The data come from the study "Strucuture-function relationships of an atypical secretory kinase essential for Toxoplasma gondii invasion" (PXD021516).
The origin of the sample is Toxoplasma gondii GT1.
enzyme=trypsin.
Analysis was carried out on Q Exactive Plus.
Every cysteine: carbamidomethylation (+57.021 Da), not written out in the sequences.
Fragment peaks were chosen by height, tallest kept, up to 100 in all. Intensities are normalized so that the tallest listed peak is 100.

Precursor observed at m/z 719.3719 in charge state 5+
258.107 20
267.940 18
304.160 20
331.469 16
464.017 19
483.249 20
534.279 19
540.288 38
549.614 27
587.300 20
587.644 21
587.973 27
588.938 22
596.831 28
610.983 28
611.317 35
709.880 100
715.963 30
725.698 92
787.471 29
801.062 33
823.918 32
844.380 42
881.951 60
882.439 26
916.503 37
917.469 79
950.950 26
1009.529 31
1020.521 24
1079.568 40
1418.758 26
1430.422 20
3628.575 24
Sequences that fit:
  HGEEGSRPTGTKPLQALATQDPELYELLREEK - 90%
Calculated monoisotopic mass: 3591.8169 Da | Precursor error: +1.7 ppm | Bonds covered: 10 of 31 | Protein match: Serine hydroxymethyltransferase (TGGT1_234190, S7UVS8) | Position in protein: 138-169 | Species: Toxoplasma gondii | Neutral mass: 3591.823 Da
Peak annotations: 787.47 [y6] | 916.50 [y7] | 1079.57 [y8] | 540.29 [y8^2] | 596.83 [y9^2] | 1418.76 [y11] | 709.88 [y11^2] | 881.95 [y14^2] | 917.47 [y15^2] | 1009.53 [y17^2] | 483.25 [b14^3] | 823.92 [b16^2] | 549.61 [b16^3] | 587.30 [b17^3] | 610.98 [b18^3] | 725.70 [b21^3] | 801.06 [b23^3] | 715.96 [precursor-NH3^5] | 611.32 [b18^3 iso1]